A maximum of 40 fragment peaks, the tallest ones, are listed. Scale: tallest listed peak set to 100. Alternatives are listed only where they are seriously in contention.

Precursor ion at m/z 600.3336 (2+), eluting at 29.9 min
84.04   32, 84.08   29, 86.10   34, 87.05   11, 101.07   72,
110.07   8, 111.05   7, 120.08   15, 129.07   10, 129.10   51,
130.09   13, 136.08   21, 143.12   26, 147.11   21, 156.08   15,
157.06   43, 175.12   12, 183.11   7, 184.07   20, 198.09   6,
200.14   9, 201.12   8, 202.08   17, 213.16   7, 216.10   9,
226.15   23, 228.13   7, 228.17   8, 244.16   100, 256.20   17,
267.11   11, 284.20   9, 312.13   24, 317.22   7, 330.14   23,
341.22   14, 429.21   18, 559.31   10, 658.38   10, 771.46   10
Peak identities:
* 147.11 = y1
* 244.16 = y2
* 559.31 = y5
* 658.38 = y6
* 771.46 = y7
* 202.08 = b2
* 330.14 = b3
* 429.21 = b4
* 129.10 = y1-H2O
* 130.09 = y1-NH3
* 226.15 = y2-H2O
* 184.07 = b2-H2O
* 312.13 = b3-H2O
* 87.05 = a1
* 341.22 = int QVL
* 84.04 = imm(Q-NH3)
* 84.08 = imm(K-NH3)
* 86.10 = imm(L/I)
* 101.07 = imm(Q)
Ranked matches:
1) [Carbamidomethyl]-GSQVLVTVDPK (more likely than not, 75%)

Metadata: The peptides come from proteins digested with trypsin. The method of fragmentation was HCD.